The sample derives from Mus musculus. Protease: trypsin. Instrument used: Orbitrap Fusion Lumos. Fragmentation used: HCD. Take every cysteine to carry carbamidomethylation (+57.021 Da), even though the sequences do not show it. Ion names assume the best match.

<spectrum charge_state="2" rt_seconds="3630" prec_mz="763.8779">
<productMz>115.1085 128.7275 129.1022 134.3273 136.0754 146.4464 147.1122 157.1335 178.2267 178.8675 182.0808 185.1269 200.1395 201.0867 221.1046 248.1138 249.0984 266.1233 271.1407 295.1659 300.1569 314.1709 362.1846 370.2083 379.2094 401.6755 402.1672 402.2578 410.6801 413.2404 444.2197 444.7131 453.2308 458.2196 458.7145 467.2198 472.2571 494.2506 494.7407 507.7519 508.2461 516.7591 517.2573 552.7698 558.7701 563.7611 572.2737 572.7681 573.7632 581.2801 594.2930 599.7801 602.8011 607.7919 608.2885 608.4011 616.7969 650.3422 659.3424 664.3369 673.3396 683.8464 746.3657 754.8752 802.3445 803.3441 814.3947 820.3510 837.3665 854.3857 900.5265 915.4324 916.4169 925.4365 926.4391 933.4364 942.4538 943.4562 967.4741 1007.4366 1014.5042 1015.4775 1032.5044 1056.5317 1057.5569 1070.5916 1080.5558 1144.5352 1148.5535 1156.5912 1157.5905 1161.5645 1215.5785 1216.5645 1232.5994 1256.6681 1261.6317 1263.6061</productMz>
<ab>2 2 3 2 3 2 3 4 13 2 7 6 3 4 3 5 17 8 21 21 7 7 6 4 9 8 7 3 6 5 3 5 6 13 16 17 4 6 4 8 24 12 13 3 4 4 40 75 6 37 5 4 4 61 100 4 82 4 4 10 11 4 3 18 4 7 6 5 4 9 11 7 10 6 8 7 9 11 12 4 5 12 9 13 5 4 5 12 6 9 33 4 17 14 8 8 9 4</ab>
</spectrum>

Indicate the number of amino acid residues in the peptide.
Residue count: 13.

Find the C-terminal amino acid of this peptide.
Tyrosine, i.e. Y.

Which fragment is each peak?
y1+ +Y = 182.0808, y2+ +L = 295.1659, y10+ = 1148.5535, y11+ +L = 1261.6317, b2+ +QH = 266.1233, b3+ +L = 379.2094, b7+ = 820.3510, b7++ = 410.6801, b8+ +L = 933.4364, b8++ = 467.2198, b9+ +V = 1032.5044, b9++ = 516.7591, b10+ +E = 1161.5645, b10++ = 581.2801, b11+ +A = 1232.5994, b11++ = 616.7969, b12++ +L = 673.3396, b2-H2O+ = 248.1138, b2-NH3+ = 249.0984, b3-NH3+ = 362.1846, b7-H2O+ = 802.3445, b7-H2O++ = 401.6755, b7-NH3++ = 402.1672, b8-H2O+ = 915.4324, b8-NH3+ = 916.4169, b8-H2O++ = 458.2196, b8-NH3++ = 458.7145, b9-H2O+ = 1014.5042, b9-NH3+ = 1015.4775, b9-H2O++ = 507.7519, b9-NH3++ = 508.2461, b10-NH3+ = 1144.5352, b10-H2O++ = 572.2737, b10-NH3++ = 572.7681, b11-NH3+ = 1215.5785, b11-H2O++ = 607.7919, b11-NH3++ = 608.2885, b12-H2O++ = 664.3369, parent-H2O++ = 754.8752, internal AL-CO = 157.1335, internal AL = 185.1269, internal EA = 201.0867, internal VEA = 300.1569, internal EAL = 314.1709, internal LVEA = 413.2404, imm(Y) = 136.0754, b9++ M+1 = 517.2573

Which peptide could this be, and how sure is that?
QHLCGSHLVEALY - very high, 99%

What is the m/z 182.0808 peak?
The peak at m/z 182.0808 is y1+: the last residue (Y), charge 1+.

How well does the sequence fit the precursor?
Against the calculated m/z of 763.8747, the error is +4.3 ppm.